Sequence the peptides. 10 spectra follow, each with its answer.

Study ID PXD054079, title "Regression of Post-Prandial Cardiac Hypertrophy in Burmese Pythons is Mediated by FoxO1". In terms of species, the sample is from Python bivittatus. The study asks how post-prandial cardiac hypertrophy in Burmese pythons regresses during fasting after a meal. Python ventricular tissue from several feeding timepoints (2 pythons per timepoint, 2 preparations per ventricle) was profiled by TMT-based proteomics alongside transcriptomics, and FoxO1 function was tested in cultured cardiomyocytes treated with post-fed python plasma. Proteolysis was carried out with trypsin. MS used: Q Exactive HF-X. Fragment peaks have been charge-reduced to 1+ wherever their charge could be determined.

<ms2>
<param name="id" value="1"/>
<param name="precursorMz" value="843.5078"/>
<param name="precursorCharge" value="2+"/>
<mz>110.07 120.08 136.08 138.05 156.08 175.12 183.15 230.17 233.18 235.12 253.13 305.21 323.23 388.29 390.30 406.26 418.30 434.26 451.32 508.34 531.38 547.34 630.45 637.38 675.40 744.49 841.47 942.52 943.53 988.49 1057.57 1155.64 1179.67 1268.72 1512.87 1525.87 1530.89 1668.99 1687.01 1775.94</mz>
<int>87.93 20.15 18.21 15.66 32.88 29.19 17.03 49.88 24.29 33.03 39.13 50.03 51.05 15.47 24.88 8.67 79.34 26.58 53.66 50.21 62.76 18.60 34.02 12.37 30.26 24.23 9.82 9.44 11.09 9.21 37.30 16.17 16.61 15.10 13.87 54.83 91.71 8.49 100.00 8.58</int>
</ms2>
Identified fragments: b1 at 418.30, b2 at 531.38, y1 at 451.32, y2 at 508.34, cleaved tag at 305.21, b3 at 630.45, a1 at 390.30, b4 at 744.49, Imm-F at 120.08, y8 at 1155.64, y9 at 1268.72, y3 at 637.38, y6 iso1 at 943.53, y5 at 841.47, y6 at 942.52
Call: [TMTpro]-LLVNTGFEGK[TMTpro]
Assignment confidence: high
Modified residues: a TMTpro tag on the N-terminus and a TMTpro tag on K10 | Molecular formula: C65[13C]14H130N14[15N]4O21 | From protein: Thiamin pyrophosphokinase 1 (TPK1, A0A9F5N5H7)

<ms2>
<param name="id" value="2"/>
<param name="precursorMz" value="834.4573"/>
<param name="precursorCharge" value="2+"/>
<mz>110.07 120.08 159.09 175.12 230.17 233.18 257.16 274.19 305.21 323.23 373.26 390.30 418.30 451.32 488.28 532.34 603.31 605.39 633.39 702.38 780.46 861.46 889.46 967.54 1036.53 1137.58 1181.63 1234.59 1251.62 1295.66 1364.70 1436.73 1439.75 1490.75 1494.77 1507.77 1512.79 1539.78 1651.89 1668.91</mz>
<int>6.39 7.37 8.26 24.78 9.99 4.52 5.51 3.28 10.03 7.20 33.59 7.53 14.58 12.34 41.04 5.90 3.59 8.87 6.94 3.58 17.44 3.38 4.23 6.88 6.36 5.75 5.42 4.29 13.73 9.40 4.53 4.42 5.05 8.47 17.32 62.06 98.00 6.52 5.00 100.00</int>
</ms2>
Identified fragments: y4 at 488.28, y3 at 373.26, y1 at 175.12, b4 at 780.46, b1 at 418.30, cleaved tag at 305.21, b8 at 1295.66, a3 at 605.39, Imm-W at 159.09, a1 at 390.30, Imm-F at 120.08, b3 at 633.39, b2 at 532.34, y2-NH3 at 257.16, y5 at 603.31, y6 at 702.38, y2 at 274.19
Call: [TMTpro]-LNTFWVDDVVR
Assignment confidence: high
Modified residues: a TMTpro tag on the N-terminus | Molecular formula: C71[13C]7H119N17[15N]2O21 | From protein: E3 ubiquitin-protein ligase MIB2 (MIB2, A0A9F2WA92)

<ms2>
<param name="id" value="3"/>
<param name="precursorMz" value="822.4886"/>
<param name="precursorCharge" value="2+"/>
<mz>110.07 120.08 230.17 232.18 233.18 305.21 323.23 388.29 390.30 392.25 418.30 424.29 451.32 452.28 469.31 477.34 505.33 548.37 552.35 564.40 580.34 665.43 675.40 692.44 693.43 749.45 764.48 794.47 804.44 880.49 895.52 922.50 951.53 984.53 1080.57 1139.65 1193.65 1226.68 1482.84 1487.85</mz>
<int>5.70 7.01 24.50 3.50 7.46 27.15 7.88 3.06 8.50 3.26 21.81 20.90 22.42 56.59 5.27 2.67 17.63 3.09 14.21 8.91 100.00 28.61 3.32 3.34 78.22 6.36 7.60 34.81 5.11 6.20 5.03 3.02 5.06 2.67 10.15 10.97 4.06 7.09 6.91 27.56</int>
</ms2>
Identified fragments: cleaved tag at 305.21, y1 at 451.32, b1 at 418.30, b2 at 505.33, y7 at 1139.65, b7 at 1080.57, y2 at 564.40, a1 at 390.30, y4 at 764.48, y8 at 1226.68, Imm-F at 120.08, b4 at 749.45, b5 at 880.49, b6 at 951.53, y5 at 895.52, b8 at 1193.65, a2 at 477.34
Call: [TMTpro]-LSPFMAEIK[TMTpro]
Assignment confidence: high
Modified residues: a TMTpro tag on the N-terminus and a TMTpro tag on K9 | Molecular formula: C64[13C]14H128N12[15N]4O19S | From protein: Filamin-A isoform X1 (FLNA, A0A9F2N943)

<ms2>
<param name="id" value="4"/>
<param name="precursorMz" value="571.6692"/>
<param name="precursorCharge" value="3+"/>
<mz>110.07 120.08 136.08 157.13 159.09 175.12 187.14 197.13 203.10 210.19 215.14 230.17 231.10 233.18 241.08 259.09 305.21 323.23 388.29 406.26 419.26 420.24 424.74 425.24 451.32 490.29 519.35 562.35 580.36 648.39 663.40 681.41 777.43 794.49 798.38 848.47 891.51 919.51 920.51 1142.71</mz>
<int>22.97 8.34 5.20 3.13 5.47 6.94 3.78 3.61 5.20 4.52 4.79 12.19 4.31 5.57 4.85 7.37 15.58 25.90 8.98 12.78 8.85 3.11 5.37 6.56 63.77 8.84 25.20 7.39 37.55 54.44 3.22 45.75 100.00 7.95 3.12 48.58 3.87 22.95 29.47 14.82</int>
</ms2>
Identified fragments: b4 at 777.43, y1 at 451.32, b3 at 648.39, b5 at 848.47, y3 at 681.41, y2 at 580.36, b2 at 519.35, b6 at 919.51, cleaved tag at 305.21, b1 at 406.26, y4 at 794.49, y2-H2O at 562.35, internal EE at 259.09, internal TE-CO at 203.10, internal EE-H2O at 241.08, internal LT at 215.14, internal TE at 231.10, a6 at 891.51, internal LT-CO at 187.14, internal LT-H2O at 197.13, y3-H2O at 663.40
Call: [TMTpro]-TLEEAALTEK[TMTpro]
Assignment confidence: high
Modified residues: a TMTpro tag on the N-terminus and a TMTpro tag on K10 | Molecular formula: C63[13C]14H131N13[15N]4O25 | From protein: CAP-Gly domain-containing linker protein 1 isoform X1 (CLIP1, A0A9F5INY3)

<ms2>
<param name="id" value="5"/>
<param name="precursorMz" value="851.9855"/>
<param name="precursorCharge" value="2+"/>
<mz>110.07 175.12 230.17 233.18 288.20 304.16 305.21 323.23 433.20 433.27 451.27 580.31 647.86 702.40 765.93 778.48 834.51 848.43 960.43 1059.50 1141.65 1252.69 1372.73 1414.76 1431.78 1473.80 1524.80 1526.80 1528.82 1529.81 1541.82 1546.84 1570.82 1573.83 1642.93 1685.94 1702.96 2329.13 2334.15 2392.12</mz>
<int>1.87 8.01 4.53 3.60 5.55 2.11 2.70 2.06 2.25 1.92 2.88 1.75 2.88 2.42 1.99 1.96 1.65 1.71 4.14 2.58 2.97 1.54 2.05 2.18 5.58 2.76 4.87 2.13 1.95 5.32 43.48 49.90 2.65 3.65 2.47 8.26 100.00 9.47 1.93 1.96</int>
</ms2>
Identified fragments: precursor at 1702.96, y1 at 175.12, y2 at 288.20, y6 at 1141.65, y3 at 451.27, cleaved tag at 305.21, b1 at 433.27, y4 at 580.31, b5 at 1252.69
Call: [TMTpro]-QEK[TMTpro]EEYIR
Assignment confidence: fairly high
Modified residues: a TMTpro tag on the N-terminus and a TMTpro tag on K3 | Molecular formula: C63[13C]14H125N15[15N]4O23 | From protein: Arf-GAP with coiled-coil, ANK repeat and PH domain-containing protein (ACAP2, A0A9F5IRJ6)

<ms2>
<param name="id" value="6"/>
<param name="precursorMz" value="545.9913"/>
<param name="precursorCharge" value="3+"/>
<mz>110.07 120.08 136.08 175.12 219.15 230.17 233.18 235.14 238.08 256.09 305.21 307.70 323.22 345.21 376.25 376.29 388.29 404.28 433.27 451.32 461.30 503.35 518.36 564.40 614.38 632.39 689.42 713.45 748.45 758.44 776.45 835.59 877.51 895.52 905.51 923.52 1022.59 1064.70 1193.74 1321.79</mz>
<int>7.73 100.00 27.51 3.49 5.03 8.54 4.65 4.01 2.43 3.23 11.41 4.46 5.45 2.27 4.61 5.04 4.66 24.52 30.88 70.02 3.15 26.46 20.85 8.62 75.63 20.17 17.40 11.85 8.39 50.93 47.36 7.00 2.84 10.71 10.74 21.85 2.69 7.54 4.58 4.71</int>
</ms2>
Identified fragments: Imm-F at 120.08, y2 at 614.38, y1 at 451.32, b5-H2O at 758.44, b5 at 776.45, Imm-Y at 136.08, b2 at 503.35, b1 at 404.28, b6 at 923.52, b3 at 632.39, b4 at 689.42, y3 at 713.45, cleaved tag at 305.21, b6-H2O at 905.51, a6 at 895.52, a5 at 748.45, a1 at 376.29, y2^2+ at 307.70, b7 at 1022.59
Call: [TMTpro]-VVEGSFVYK[TMTpro]
Assignment confidence: high
Modified residues: a TMTpro tag on the N-terminus and a TMTpro tag on K9 | Molecular formula: C65[13C]14H124N12[15N]4O20 | From protein: Rab GDP dissociation inhibitor (GDI1, A0A9F2R8H3)

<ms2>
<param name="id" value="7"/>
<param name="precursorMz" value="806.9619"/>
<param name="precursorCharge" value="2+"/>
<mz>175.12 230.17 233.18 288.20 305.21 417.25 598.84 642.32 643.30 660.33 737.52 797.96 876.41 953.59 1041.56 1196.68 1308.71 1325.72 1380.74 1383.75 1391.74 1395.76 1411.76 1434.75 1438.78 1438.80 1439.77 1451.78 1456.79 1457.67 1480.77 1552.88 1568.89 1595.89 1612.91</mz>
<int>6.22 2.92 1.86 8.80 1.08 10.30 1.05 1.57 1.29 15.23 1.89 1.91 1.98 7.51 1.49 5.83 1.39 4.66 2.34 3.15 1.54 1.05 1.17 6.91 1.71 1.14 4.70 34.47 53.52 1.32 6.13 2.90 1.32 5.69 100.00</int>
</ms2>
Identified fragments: precursor at 1612.91, y5 at 660.33, y3 at 417.25, y2 at 288.20, b3 at 953.59, y1 at 175.12, b5 at 1196.68, b6 at 1325.72, y7 at 876.41, precursor-H2O^2+ at 797.96, b1 at 737.52, y5-H2O at 642.32, y5-NH3 at 643.30, b7 at 1438.80, cleaved tag at 305.21, b5^2+ at 598.84
Call: [TMTpro]-K[TMTpro]TDQDELR
Assignment confidence: high
Modified residues: a TMTpro tag on the N-terminus and a TMTpro tag on K1 | Molecular formula: C56[13C]14H119N15[15N]4O23 | From protein: T-complex protein 1 subunit eta (CCT7, A0A9F2R149)

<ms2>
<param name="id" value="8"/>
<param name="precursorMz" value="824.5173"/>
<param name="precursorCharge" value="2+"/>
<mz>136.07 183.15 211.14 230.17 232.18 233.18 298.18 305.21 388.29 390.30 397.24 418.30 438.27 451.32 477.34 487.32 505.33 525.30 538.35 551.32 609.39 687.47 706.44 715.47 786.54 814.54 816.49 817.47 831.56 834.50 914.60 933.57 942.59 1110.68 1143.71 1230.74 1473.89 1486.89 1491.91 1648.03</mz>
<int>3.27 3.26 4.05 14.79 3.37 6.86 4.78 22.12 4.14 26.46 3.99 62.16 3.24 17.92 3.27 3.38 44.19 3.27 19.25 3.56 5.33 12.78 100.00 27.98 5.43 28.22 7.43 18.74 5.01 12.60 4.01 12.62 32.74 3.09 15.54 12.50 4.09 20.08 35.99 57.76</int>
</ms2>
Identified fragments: y4 at 706.44, b1 at 418.30, precursor at 1648.03, b2 at 505.33, b6 at 942.59, b5 at 814.54, b4 at 715.47, a1 at 390.30, cleaved tag at 305.21, y2 at 538.35, y5-NH3 at 817.47, y1 at 451.32, y8 at 1143.71, a4 at 687.47, y6 at 933.57, y5 at 834.50, y9 at 1230.74, y5-H2O at 816.49, a5 at 786.54, y3 at 609.39, internal SPI at 298.18, internal PI at 211.14, a6 at 914.60, internal SPIV at 397.24, b2-H2O at 487.32, a2 at 477.34, internal PI-CO at 183.15, internal PIVQ at 438.27, b8 at 1110.68
Call: [TMTpro]-ISPIVQPASK[TMTpro]
Assignment confidence: high
Modified residues: a TMTpro tag on the N-terminus and a TMTpro tag on K10 | Molecular formula: C63[13C]14H132N14[15N]4O20 | From protein: Microtubule-associated protein (MAP4, A0A9F5IVT9)

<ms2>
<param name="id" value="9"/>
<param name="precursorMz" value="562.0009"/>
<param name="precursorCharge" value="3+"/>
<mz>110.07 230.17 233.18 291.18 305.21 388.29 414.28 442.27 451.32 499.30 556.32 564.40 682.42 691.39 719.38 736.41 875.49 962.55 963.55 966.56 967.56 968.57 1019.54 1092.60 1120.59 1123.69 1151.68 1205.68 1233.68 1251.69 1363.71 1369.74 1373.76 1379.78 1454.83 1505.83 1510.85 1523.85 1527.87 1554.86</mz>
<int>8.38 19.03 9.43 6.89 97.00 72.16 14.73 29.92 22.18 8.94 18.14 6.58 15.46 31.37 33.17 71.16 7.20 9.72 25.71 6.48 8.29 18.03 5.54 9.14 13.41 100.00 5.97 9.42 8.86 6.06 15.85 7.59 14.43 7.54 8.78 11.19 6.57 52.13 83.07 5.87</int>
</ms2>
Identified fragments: cleaved tag at 305.21, y1 at 451.32, b8 at 1120.59, y9-H2O at 1205.68, a8 at 1092.60, b9 at 1233.68, b5 at 875.49, y2 at 564.40, b7 at 1019.54
Call: [TMTpro]-RPSTEGSTIK[TMTpro]
Assignment confidence: fairly high
Modified residues: a TMTpro tag on the N-terminus and a TMTpro tag on K10 | Molecular formula: C60[13C]14H128N16[15N]4O23 | From protein: Nucleolar and coiled-body phosphoprotein 1 isoform X1 (NOLC1, A0A9F2WLJ2)

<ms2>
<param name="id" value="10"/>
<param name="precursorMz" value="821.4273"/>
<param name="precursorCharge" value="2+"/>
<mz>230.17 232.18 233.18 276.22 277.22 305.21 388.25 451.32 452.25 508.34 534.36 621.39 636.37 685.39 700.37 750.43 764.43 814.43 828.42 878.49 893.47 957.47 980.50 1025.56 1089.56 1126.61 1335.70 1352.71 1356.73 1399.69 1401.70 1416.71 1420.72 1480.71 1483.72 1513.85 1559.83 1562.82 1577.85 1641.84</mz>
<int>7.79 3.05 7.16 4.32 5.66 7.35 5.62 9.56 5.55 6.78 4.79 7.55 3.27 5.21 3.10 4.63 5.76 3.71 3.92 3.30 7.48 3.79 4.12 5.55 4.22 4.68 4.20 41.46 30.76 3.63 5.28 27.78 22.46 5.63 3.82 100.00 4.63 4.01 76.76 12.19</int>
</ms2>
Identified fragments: precursor at 1641.84, y1 at 451.32, y3-CH4SO at 621.39, b5-CH4SO at 893.47, cleaved tag at 305.21, b4-CH4SO at 764.43, b1 at 452.25, y6-CH4SO at 1025.56, y3 at 685.39, y2-CH4SO at 534.36, y7-CH4SO at 1126.61, y4-CH4SO at 750.43, y6 at 1089.56, b6-CH4SO at 980.50, b4 at 828.42, b5 at 957.47, y4 at 814.43, y5-CH4SO at 878.49, b3-CH4SO at 636.37, b3 at 700.37
Call: [TMTpro]-M[Oxidation]TFQESM[Oxidation]K[TMTpro]
Assignment confidence: fairly high
Modified residues: a TMTpro tag on the N-terminus, oxidation on M1, oxidation on M7 and a TMTpro tag on K8 | Molecular formula: C58[13C]14H118N12[15N]4O22S2 | From protein: Nebulette isoform X1 (NEBL, A0A9F2NVJ8)